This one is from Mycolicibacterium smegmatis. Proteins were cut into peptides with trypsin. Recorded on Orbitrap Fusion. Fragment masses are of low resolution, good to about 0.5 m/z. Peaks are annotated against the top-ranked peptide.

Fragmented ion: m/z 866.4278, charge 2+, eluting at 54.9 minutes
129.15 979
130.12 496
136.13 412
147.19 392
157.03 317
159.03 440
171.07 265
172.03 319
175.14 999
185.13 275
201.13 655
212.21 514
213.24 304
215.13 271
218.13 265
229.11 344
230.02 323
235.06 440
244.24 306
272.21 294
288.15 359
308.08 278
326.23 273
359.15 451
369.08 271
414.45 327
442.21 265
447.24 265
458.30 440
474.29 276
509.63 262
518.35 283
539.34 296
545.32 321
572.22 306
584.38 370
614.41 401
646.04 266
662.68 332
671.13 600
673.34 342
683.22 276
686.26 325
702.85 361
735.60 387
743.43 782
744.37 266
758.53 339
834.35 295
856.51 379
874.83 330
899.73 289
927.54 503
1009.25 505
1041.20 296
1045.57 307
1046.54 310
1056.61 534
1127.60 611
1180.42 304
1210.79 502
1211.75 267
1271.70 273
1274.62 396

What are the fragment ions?
b2+ (159.03) | y1+ (175.14) | b3-H2O+ (212.21) | y2-NH3+ (272.21) | b4+ (359.15) | b5+ (458.30) | y4+ (539.34) | y5+ (686.26) | y6+ (743.43) | y6+ isotope (744.37) | y7+ (856.51) | y8+ (927.54) | b11+ (1046.54) | y9+ (1056.61) | y10+ (1127.60) | y11+ (1274.62)

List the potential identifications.
ASAEVM[+15.9949]AEAIGFHLNR (high)

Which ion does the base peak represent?
What appears at m/z 175.14 is y1+, namely the last residue (R), charge 1+.

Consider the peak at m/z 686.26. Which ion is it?
At m/z 686.26: y5+, corresponding to the last 5 residues (FHLNR), charge 1+.